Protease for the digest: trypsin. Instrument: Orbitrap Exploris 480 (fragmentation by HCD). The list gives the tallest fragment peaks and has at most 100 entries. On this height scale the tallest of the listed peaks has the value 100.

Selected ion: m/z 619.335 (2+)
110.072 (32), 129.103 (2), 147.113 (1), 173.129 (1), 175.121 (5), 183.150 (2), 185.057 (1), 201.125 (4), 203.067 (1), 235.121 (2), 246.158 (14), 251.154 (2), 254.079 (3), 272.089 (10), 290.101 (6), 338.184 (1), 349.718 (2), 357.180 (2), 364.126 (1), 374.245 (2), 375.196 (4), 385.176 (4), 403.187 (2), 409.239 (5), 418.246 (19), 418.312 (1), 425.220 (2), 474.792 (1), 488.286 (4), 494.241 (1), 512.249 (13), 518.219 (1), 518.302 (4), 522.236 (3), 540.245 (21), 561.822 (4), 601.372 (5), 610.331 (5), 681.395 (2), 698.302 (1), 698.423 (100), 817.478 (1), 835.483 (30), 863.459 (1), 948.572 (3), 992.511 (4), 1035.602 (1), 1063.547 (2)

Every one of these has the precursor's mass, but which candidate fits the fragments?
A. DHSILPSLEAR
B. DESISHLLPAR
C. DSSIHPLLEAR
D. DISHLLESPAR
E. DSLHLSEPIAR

Answer: C

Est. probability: 99%
Peak labels:
110.07  H immonium
173.13  internal-SI-CO
175.12  y1
185.06  b2-H2O
201.13  internal-SI
203.07  b2
235.12  internal-HP
246.16  y2
251.15  internal-IH
272.09  b3-H2O
290.10  b3
338.18  internal-SIH
349.72  y6²⁺
375.20  y3
385.18  b4-H2O
403.19  b4
409.24  y7-H2O²⁺
418.25  y7²⁺
425.22  internal-SSIH
474.79  y8²⁺
488.29  y4
512.25  a5
518.30  y9²⁺
522.24  b5-H2O
540.25  b5
561.82  y10²⁺
601.37  y5
610.33  prec-H2O²⁺
681.40  y6-NH3
698.42  y6
817.48  y7-H2O
835.48  y7
863.46  b8
948.57  y8
992.51  b9
1035.60  y9
1063.55  b10